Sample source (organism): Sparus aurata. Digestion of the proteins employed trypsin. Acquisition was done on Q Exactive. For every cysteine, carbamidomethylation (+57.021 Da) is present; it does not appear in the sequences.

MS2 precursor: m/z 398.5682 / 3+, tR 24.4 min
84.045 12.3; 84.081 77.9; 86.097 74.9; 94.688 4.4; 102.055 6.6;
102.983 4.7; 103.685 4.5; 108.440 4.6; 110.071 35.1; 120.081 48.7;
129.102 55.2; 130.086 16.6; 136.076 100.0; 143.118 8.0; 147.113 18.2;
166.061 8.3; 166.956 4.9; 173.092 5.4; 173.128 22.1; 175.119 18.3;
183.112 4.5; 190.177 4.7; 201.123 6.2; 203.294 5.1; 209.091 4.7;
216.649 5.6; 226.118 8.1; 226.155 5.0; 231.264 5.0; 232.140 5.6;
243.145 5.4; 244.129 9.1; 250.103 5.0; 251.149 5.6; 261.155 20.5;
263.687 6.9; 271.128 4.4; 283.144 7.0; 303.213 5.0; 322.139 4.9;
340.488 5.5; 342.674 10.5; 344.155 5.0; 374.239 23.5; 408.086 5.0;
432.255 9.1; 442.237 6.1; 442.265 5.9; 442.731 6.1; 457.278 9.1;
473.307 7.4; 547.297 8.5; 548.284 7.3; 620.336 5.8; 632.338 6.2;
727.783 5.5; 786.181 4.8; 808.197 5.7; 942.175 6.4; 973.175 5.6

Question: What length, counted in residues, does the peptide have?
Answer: Number of residues: 11.

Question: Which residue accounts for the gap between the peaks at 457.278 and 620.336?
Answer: They sit 163.058 apart, and that matches tyrosine (Y) (residue mass 163.063).

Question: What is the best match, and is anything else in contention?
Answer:
- KVATGYTVINK - 0.99

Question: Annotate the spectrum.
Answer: 84.081: imm. K-NH3, 86.097: imm. L/I, 129.102: y1-H2O, 130.086: y1-NH3, 136.076: imm. Y, 147.113: y1, 243.145: y2-H2O, 244.129: y2-NH3, 261.155: y2, 322.139: internal TGY, 374.239: y3, 457.278: b5, 473.307: y4, 620.336: b6